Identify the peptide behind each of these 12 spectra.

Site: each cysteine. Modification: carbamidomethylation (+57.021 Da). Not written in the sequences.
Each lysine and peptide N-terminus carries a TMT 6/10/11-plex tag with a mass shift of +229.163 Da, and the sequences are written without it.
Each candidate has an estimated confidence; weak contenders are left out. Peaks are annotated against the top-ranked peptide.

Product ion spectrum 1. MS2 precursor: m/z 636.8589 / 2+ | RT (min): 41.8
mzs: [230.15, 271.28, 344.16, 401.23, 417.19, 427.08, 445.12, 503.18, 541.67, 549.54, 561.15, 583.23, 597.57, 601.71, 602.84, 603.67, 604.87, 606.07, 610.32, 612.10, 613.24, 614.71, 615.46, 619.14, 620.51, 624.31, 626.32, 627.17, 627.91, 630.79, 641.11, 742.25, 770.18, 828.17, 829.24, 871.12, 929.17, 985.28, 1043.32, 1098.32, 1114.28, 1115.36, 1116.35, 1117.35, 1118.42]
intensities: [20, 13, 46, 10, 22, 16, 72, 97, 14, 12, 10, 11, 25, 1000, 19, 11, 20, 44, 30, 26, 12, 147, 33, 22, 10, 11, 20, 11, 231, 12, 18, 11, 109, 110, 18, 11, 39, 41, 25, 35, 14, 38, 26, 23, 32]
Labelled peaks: {"503.18": "y4", "828.17": "y7", "929.17": "y8", "344.16": "b1", "445.12": "b2", "770.18": "b5", "985.28": "b7", "1098.32": "b8", "417.19": "a2", "627.91": "precursor-H2O(2+)", "829.24": "y7 M+1"}
Rank 1: NTPVETNLR - 0.99
Calculated monoisotopic mass: 1271.7037 Da; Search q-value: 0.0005

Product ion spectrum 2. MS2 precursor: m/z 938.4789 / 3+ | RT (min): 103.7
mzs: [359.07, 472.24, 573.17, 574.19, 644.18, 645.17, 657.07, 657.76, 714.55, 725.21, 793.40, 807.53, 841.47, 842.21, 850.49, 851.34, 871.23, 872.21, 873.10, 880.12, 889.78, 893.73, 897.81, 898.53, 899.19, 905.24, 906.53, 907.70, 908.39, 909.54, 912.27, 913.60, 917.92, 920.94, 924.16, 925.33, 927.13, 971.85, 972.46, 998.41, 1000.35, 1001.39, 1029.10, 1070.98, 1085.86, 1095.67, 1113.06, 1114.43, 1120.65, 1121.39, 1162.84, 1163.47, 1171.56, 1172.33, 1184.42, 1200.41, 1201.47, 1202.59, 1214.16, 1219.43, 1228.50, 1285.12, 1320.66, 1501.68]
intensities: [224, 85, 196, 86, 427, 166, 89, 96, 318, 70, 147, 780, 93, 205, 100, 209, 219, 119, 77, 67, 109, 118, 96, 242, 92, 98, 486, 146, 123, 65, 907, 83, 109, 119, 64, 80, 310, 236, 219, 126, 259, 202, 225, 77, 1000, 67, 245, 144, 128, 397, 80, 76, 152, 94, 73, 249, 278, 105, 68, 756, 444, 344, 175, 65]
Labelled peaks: {"359.07": "y3", "472.24": "y4", "573.17": "y5", "644.18": "y6", "871.23": "y8", "1000.35": "y9", "1200.41": "y11", "908.39": "y15(2+)", "972.46": "y16(2+)", "998.41": "b6", "1184.42": "b7", "657.07": "b8(2+)", "714.55": "b9(2+)", "807.53": "b10(2+)", "971.85": "b13(2+)", "1029.10": "b14(2+)", "1085.86": "b15(2+)", "1121.39": "b16(2+)", "1171.56": "b17(2+)", "1228.50": "b18(2+)", "1285.12": "b19(2+)", "1162.84": "b17-NH3(2+) or b17-H2O(2+)", "1219.43": "b18-H2O(2+) or b18-NH3(2+)", "574.19": "y5 M+1", "645.17": "y6 M+1", "872.21": "y8 M+1", "1001.39": "y9 M+1"}
Rank 1: HPENYQWENWSLENIATILAR - 0.99
Calculated monoisotopic mass: 2812.4136 Da; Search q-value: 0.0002

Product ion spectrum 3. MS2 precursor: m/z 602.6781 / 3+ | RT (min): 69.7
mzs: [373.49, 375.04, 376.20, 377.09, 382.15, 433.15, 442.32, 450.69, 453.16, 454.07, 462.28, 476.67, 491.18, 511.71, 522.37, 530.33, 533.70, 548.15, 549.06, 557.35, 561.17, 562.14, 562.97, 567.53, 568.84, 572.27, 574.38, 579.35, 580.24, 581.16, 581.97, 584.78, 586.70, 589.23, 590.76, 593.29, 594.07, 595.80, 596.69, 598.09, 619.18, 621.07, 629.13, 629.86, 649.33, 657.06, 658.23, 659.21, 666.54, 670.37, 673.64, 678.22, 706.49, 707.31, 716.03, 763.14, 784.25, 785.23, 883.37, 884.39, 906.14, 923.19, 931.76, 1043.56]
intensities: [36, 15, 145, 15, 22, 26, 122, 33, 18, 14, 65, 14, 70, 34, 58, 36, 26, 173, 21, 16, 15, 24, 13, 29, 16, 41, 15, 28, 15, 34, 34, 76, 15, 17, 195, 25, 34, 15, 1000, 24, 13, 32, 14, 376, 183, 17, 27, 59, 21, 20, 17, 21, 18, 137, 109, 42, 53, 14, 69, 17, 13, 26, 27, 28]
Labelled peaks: {"376.20": "y1", "491.18": "y2", "548.15": "y3", "763.14": "y5", "923.19": "y6", "462.28": "y6(2+)", "511.71": "y7(2+)", "670.37": "b4", "784.25": "b5", "883.37": "b6", "442.32": "b6(2+)", "1043.56": "b7", "579.35": "b8(2+)", "629.86": "b9(2+)", "658.23": "b10(2+)", "716.03": "b11(2+)", "649.33": "y4 or b10-H2O(2+)", "707.31": "b11-H2O(2+) or b11-NH3(2+)", "596.69": "precursor-H2O(3+)", "377.09": "y1 M+1", "549.06": "y3 M+1", "785.23": "b5 M+1", "884.39": "b6 M+1"}
Rank 1: LTILNVCNTGDK - 0.99
Calculated monoisotopic mass: 1805.0123 Da; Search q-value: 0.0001

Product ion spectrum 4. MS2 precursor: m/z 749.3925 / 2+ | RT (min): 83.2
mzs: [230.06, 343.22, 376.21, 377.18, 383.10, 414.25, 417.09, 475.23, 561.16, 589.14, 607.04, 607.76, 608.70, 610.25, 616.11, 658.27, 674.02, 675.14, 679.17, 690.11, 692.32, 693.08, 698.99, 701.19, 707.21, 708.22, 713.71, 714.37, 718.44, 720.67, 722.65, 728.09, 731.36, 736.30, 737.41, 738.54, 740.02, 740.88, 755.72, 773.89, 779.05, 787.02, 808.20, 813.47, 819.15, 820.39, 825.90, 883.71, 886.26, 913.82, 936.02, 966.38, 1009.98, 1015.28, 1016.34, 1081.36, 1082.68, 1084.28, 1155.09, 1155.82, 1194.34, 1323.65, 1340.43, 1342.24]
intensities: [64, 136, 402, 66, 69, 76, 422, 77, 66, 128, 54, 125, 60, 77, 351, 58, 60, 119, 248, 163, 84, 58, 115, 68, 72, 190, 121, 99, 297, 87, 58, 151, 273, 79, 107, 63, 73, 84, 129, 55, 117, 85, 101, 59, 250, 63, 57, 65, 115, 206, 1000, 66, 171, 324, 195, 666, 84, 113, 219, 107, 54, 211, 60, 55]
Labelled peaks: {"417.09": "y3", "679.17": "y5", "808.20": "y6", "1084.28": "y8", "343.22": "b1", "414.25": "b2", "561.16": "b3", "690.11": "b4", "819.15": "b5", "966.38": "b6", "1081.36": "b7", "1194.34": "b8", "1323.65": "b9"}
Rank 1: LAFEEFDLER - 0.99
Calculated monoisotopic mass: 1496.7714 Da; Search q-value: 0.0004

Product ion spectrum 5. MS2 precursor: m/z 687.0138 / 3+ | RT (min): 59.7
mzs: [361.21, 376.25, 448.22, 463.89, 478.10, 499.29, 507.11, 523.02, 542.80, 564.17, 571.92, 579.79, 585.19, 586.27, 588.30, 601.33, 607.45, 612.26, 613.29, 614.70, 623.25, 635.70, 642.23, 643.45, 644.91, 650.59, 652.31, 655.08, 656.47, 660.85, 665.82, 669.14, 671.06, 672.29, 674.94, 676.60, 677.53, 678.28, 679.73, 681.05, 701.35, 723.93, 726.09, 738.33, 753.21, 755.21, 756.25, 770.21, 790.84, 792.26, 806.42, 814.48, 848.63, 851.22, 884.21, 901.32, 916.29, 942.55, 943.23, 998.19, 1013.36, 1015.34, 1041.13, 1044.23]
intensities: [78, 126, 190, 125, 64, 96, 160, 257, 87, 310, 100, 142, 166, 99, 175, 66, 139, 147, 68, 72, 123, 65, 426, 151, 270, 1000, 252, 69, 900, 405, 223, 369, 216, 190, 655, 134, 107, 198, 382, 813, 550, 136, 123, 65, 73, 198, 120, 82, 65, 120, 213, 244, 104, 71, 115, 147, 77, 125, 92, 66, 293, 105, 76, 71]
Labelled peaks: {"448.22": "y3", "585.19": "y4", "642.23": "y5", "755.21": "y6", "523.02": "y8(2+)", "579.79": "y9(2+)", "623.25": "y10(2+)", "679.73": "y11(2+)", "701.35": "b5", "814.48": "b6", "588.30": "b9(2+)", "806.42": "b13(2+)", "943.23": "b15(2+)", "499.29": "b8-H2O(2+)", "681.05": "precursor-H2O(3+)", "756.25": "y6 M+1"}
Rank 1: GVSLDLSNCELGHCLR - 0.99
Calculated monoisotopic mass: 2058.0189 Da; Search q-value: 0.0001

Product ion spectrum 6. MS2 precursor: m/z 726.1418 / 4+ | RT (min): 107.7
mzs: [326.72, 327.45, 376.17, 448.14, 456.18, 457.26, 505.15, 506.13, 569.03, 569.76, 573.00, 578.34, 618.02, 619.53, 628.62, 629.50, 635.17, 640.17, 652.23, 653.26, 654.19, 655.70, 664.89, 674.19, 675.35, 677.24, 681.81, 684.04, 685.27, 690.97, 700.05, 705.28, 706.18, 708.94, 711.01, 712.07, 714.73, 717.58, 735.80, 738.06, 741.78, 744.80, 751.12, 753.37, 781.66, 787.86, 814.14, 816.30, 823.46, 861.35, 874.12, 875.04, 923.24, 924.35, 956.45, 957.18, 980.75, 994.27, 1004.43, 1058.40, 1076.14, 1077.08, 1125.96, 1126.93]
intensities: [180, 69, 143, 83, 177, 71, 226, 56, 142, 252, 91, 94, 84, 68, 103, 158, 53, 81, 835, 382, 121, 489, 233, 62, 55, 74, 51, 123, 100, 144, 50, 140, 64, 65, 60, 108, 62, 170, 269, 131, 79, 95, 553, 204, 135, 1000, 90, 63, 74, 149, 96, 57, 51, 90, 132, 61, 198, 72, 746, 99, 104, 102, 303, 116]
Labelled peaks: {"456.18": "y4", "652.23": "y6", "326.72": "y6(2+)", "751.12": "y7", "376.17": "y7(2+)", "664.89": "y12(2+)", "823.46": "y15(2+)", "874.12": "y16(2+)", "1058.40": "y20(2+)", "674.19": "b4", "738.06": "b12(2+)", "861.35": "b14(2+)", "1076.14": "b18(2+)", "1125.96": "b19(2+)", "635.17": "y6-NH3", "787.86": "y14(2+) or b13(2+)", "457.26": "y4 M+1", "653.26": "y6 M+1"}
Rank 1: SEVEIPATVTAFVFEEDGVPVPALR - 0.90
Calculated monoisotopic mass: 2900.5374 Da; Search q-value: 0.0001

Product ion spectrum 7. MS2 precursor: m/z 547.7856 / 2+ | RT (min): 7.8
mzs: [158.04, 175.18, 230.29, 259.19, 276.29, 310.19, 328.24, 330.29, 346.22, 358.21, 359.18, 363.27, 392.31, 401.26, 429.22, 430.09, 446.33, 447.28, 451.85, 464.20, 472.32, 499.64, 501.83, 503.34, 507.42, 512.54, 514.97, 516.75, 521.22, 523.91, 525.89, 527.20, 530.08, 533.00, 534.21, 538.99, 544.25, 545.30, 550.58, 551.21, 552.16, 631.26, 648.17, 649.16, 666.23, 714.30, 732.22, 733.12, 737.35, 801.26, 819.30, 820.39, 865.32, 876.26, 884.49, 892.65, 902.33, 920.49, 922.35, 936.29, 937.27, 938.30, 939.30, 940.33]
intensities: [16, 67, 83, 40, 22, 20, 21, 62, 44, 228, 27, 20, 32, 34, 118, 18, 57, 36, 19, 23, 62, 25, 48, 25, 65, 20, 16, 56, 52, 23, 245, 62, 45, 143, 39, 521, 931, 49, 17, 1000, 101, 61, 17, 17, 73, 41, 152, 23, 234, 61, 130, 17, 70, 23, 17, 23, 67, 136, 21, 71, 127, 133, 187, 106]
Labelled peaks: {"175.18": "y1", "464.20": "y4", "551.21": "y5", "666.23": "y6", "737.35": "y7", "358.21": "b1", "429.22": "b2", "544.25": "b3", "631.26": "b4", "732.22": "b5", "819.30": "b6", "920.49": "b7", "259.19": "y2-NH3", "346.22": "y3-NH3", "527.20": "b3-NH3", "714.30": "b5-H2O", "801.26": "b6-H2O", "902.33": "b7-H2O", "330.29": "a1", "401.26": "a2", "538.99": "precursor-H2O(2+)", "359.18": "b1 M+1", "430.09": "b2 M+1", "545.30": "b3 M+1", "552.16": "y5 M+1", "733.12": "b5 M+1", "820.39": "b6 M+1"}
Rank 1: QADSTSTR - 0.99
Calculated monoisotopic mass: 1093.5567 Da; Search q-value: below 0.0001

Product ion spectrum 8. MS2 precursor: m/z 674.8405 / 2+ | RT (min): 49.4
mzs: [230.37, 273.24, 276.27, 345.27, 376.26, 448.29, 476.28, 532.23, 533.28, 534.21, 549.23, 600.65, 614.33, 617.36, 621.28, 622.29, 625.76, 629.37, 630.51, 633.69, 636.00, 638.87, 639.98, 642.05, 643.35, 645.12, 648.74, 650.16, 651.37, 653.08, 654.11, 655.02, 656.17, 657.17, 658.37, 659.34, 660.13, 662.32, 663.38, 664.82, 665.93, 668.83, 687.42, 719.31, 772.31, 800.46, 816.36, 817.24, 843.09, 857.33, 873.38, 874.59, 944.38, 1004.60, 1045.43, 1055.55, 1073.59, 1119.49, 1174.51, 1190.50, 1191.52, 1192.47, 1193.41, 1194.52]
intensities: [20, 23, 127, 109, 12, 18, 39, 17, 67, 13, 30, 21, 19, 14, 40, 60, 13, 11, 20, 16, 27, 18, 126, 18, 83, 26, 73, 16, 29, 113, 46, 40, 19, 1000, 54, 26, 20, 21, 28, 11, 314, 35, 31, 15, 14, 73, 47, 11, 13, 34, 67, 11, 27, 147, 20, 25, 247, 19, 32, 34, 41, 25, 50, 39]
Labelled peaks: {"276.27": "y2", "549.23": "y5", "662.32": "y6", "1004.60": "y10", "345.27": "b1", "476.28": "b2", "533.28": "b3", "687.42": "b5", "800.46": "b6", "944.38": "b8", "1073.59": "b9", "1174.51": "b10", "1055.55": "b9-H2O", "448.29": "a2", "665.93": "precursor-H2O(2+)", "534.21": "b3 M+1"}
Rank 1: DMGPGLGSETR - 0.99
Calculated monoisotopic mass: 1347.6656 Da; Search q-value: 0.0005

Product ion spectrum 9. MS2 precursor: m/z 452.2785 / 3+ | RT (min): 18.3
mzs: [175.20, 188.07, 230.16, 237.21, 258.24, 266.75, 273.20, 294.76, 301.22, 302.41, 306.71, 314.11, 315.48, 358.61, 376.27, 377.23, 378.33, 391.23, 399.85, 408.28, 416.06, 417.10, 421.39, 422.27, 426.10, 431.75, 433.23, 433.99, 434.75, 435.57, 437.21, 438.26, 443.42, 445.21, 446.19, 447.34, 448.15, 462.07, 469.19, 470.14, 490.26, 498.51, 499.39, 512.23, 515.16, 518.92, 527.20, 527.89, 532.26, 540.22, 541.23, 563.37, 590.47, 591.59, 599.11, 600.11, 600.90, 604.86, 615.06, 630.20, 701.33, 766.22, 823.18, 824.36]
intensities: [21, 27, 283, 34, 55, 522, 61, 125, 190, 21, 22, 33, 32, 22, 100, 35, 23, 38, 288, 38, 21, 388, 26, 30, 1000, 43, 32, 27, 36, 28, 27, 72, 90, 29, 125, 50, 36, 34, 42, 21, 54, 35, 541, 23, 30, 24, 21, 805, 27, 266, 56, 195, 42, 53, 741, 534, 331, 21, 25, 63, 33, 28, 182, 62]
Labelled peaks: {"376.27": "y1", "532.26": "y2", "408.28": "y5(2+)", "443.42": "y6(2+)", "527.89": "y8(2+)", "301.22": "b1", "469.19": "b3", "540.22": "b4", "823.18": "b7", "273.20": "a1", "266.75": "y2(2+) or y5-H2O(3+)", "446.19": "precursor-H2O(3+)", "377.23": "y1 M+1", "541.23": "b4 M+1", "824.36": "b7 M+1"}
Rank 1: APAAPADRK - 0.90
Calculated monoisotopic mass: 1353.8134 Da; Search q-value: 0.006

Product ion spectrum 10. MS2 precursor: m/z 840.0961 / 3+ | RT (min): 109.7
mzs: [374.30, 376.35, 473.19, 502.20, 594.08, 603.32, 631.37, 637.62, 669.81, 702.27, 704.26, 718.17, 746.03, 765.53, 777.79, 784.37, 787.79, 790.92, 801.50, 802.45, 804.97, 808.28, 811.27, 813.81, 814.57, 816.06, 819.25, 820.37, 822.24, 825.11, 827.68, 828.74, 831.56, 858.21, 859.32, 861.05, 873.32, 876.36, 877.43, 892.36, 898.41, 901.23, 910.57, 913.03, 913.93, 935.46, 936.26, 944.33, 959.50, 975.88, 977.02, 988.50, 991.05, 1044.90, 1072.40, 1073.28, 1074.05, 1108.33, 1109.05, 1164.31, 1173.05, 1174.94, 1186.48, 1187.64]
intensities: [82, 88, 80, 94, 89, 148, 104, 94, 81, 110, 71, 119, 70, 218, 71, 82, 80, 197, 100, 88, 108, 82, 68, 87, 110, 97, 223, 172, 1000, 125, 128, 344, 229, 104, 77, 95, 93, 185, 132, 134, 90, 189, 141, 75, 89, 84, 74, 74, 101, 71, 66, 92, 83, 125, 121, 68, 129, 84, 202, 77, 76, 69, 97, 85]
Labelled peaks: {"374.30": "y3", "502.20": "y4", "631.37": "y5", "718.17": "y6", "819.25": "y7", "876.36": "y8", "787.79": "y14(2+)", "873.32": "b5", "1186.48": "b8", "765.53": "b11(2+)", "822.24": "b12(2+)", "901.23": "b14(2+)", "877.43": "y8 M+1", "1187.64": "b8 M+1"}
Rank 1: LQECIAELSQQLGTSEQAQR - 0.99
Calculated monoisotopic mass: 2517.2696 Da; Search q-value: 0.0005

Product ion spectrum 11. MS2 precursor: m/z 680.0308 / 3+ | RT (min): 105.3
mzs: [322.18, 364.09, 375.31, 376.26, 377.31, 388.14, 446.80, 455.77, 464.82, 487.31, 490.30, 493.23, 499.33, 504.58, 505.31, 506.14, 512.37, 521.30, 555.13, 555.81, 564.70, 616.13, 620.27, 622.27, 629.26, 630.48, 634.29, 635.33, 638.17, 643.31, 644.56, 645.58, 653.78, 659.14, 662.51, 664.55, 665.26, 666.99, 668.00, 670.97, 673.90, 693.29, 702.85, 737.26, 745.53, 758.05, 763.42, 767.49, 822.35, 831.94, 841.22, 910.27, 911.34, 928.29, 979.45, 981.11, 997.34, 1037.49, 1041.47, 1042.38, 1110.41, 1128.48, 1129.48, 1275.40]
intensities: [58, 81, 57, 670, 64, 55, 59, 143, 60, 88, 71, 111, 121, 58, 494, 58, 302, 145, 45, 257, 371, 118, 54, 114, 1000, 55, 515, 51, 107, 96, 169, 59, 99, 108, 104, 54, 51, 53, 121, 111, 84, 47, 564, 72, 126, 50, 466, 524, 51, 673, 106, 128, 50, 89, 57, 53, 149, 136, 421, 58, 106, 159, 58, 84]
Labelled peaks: {"376.26": "y1", "505.31": "y2", "634.29": "y3", "763.42": "y4", "910.27": "y5", "997.34": "y6", "499.33": "y6(2+)", "1110.41": "y7", "841.22": "b5", "928.29": "b6", "464.82": "b6(2+)", "1041.47": "b7", "521.30": "b7(2+)", "1128.48": "b8", "564.70": "b8(2+)", "1275.40": "b9", "638.17": "b9(2+)", "702.85": "b10(2+)", "767.49": "b11(2+)", "831.94": "b12(2+)", "487.31": "y2-H2O", "616.13": "y3-H2O", "979.45": "y6-H2O", "490.30": "y6-H2O(2+)", "512.37": "b7-H2O(2+)", "629.26": "b9-H2O(2+)", "455.77": "y5(2+) or b6-H2O(2+)", "555.81": "y7(2+) or b8-H2O(2+)", "673.90": "precursor-H2O(3+)", "377.31": "y1 M+1", "506.14": "y2 M+1", "635.33": "y3 M+1", "911.34": "y5 M+1", "1042.38": "b7 M+1", "1129.48": "b8 M+1"}
Rank 1: IAYTYSISFEEEK - 0.99
Calculated monoisotopic mass: 2037.0712 Da; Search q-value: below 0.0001

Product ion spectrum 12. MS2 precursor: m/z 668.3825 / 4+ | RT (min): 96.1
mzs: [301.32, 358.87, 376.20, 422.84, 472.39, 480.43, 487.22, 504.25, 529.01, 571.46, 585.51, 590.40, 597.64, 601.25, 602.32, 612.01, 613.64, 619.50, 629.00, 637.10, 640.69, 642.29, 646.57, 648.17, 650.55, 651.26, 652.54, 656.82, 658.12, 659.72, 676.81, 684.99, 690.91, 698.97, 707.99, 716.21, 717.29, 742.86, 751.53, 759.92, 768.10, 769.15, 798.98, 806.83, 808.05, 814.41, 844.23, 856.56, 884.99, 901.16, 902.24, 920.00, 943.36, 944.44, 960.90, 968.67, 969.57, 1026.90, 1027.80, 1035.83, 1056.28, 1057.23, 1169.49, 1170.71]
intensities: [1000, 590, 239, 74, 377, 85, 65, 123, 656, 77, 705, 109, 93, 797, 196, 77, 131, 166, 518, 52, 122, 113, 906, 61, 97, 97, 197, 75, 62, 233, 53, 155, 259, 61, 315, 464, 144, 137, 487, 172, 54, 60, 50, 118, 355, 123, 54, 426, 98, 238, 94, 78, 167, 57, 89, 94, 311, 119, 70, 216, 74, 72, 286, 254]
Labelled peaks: {"376.20": "y1", "504.25": "y2", "601.25": "y3", "301.32": "y3(2+)", "716.21": "y4", "650.55": "y10(2+)", "707.99": "y11(2+)", "751.53": "y12(2+)", "808.05": "y13(2+)", "844.23": "b6", "943.36": "b7", "629.00": "b10(2+)", "806.83": "b13(2+)", "856.56": "b14(2+)", "884.99": "b15(2+)", "1035.83": "b18(2+)", "487.22": "y2-NH3", "676.81": "b11-H2O(2+)", "1169.49": "b9 or y9-NH3", "602.32": "y3 M+1", "717.29": "y4 M+1", "944.44": "b7 M+1"}
Rank 1: ISTLEAVLISNNQVGSVDPQK - 0.99
Calculated monoisotopic mass: 2669.5005 Da; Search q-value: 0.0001

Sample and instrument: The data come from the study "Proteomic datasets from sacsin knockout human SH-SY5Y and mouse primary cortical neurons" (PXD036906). Organism(s): Mus musculus. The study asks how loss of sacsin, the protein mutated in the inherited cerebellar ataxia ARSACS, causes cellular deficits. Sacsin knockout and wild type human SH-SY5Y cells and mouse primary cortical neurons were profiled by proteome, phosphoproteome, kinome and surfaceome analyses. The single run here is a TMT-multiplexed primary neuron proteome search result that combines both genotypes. Protein cleavage by trypsin. Fragmentation technique: CID. Fragments were measured at unit resolution, so match them within 0.5 m/z.